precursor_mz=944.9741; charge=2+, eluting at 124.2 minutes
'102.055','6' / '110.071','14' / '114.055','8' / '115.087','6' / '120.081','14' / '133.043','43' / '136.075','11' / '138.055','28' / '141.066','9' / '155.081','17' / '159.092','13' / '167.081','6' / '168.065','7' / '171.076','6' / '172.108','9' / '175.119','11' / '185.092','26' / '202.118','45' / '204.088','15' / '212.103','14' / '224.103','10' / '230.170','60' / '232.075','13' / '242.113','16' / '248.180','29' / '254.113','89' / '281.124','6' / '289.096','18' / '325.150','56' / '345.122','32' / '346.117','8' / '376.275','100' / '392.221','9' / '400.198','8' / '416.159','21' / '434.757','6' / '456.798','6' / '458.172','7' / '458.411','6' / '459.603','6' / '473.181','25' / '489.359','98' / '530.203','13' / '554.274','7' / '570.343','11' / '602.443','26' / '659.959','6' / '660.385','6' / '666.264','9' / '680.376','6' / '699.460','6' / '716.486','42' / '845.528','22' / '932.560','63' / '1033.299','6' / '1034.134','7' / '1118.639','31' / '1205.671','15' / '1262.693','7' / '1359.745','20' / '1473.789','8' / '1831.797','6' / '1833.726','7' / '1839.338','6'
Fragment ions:
m/z 376.275: y(1) +K[TMT6plex]
m/z 489.359: y(2) +L
m/z 602.443: y(3) +I
m/z 716.486: y(4) +N
m/z 845.528: y(5) +E
m/z 932.560: y(6) +S
m/z 1118.639: y(7) +W
m/z 1205.671: y(8) +S
m/z 1262.693: y(9) +G
m/z 1359.745: y(10) +P
m/z 680.376: y(10)++
m/z 1473.789: y(12) +GG
m/z 114.055: b(1) +[Acetyl]-A
m/z 185.092: b(2) +A
m/z 345.122: b(3) +C[Carbamidomethyl]
m/z 416.159: b(4) +A
m/z 473.181: b(5) +G
m/z 530.203: b(6) +G
m/z 699.460: y(4)-NH3
m/z 167.081: b(2)-H2O
m/z 666.264: b(8)-H2O
m/z 155.081: int(GP)
m/z 212.103: int(GGP)
m/z 224.103: int(PGS-H2O)
m/z 232.075: int(AC[Carbamidomethyl])
m/z 242.113: int(PGS)
m/z 289.096: int(C[Carbamidomethyl]AG)
m/z 346.117: int(C[Carbamidomethyl]AGG)
m/z 102.055: imm(E)
m/z 133.043: imm(C(cam))
m/z 159.092: imm(W)
m/z 230.170: tag ion
Best candidate: [Acetyl]-AAC[Carbamidomethyl]AGGPGSWSENILK[TMT6plex] (prob. 0.99)
Formula: C79[13C]4H130N21[15N]O26S
Calculated monoisotopic mass: 1887.9352 Da
Share of listed intensity explained: 63%
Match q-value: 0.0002
Observed mass: 1887.934 Da

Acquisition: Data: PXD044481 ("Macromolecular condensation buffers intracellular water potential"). The sample derives from Mus musculus. Sample conditions: material: primary lung fibroblasts; tmt channels: control, hypoosmotic, hyperosmotic, low temperature, high temperature (duplicates) mixed in one run. The sample was digested using trypsin. Run on Q Exactive, fragmented with HCD.